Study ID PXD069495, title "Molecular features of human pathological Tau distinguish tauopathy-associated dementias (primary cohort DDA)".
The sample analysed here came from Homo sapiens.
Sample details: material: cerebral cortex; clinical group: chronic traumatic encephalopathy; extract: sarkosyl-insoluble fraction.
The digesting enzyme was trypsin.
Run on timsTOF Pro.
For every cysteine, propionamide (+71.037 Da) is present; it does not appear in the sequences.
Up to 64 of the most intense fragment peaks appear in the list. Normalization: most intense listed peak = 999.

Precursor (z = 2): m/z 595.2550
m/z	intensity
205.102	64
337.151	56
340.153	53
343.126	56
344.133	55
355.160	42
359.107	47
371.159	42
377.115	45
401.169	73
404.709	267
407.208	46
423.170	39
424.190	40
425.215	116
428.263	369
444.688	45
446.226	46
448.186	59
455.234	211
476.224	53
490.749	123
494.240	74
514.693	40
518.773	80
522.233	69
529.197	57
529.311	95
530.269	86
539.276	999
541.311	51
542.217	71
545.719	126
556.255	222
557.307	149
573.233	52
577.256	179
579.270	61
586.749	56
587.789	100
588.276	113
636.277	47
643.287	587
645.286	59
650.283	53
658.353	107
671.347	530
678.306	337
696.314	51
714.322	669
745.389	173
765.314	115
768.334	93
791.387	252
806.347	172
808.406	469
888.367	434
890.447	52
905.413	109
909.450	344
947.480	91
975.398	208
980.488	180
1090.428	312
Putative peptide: VDSCASMYSR 99%
Modified residues: only the fixed ones | Intensity explained: 28% | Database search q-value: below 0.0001 | Source protein: AP-3 complex subunit delta-1 (AP3D1, O14617) | Position in protein: 1100-1109 | Observed mass: 1188.495 Da | Order not fixed by the main ion series: Y8-R10
Assigned peaks: 377.115: int. DSC, 407.208: y3-H2O, 425.215: y3, 444.688: y7^2, 545.719: y9^2, 556.255: y4, 643.287: y5, 696.314: y6-H2O, 714.322: y6, 888.367: y7, 975.398: y8, 1090.428: y9